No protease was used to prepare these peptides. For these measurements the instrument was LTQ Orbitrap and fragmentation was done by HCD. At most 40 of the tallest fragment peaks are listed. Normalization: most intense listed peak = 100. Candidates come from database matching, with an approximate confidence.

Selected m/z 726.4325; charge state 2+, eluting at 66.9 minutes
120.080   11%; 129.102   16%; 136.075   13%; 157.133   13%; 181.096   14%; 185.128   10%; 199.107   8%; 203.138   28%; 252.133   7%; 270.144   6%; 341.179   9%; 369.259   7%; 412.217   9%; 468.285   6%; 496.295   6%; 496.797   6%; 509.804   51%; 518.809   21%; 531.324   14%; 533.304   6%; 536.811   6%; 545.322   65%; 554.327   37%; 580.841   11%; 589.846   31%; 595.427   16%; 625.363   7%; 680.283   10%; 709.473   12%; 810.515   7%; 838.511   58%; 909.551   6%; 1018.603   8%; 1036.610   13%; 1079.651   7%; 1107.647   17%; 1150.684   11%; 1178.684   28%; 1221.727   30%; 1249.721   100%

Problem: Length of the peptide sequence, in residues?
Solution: Its length is 14 residues.

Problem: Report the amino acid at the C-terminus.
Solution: That is alanine (A).

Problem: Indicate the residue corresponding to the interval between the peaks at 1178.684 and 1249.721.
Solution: Difference 71.037, in line with alanine (A) (residue mass 71.037).

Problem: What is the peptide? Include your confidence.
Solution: VLRIINEPTAAAIA, 0.99

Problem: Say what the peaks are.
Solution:
y2	203.14
b3	369.26
b5	595.43
b6	709.47
b7	838.51
b8++	468.29
b9	1036.61
b9++	518.81
b10	1107.65
b10++	554.33
b11	1178.68
b11++	589.85
b12	1249.72
b12++	625.36
y2-H2O	185.13
b9-H2O	1018.60
b9-H2O++	509.80
b10-H2O++	545.32
b11-H2O++	580.84
a7	810.52
a10	1079.65
a11	1150.68
a12	1221.73
int. PT-H2O	181.10
int. PT	199.11
int. PTA-H2O	252.13
int. PTA	270.14
int. PTAA	341.18
int. PTAAA	412.22

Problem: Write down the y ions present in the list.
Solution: y2.

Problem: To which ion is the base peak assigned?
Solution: It is b12 at m/z 1249.721: the first 12 residues (VLRIINEPTAAA), charge 1+.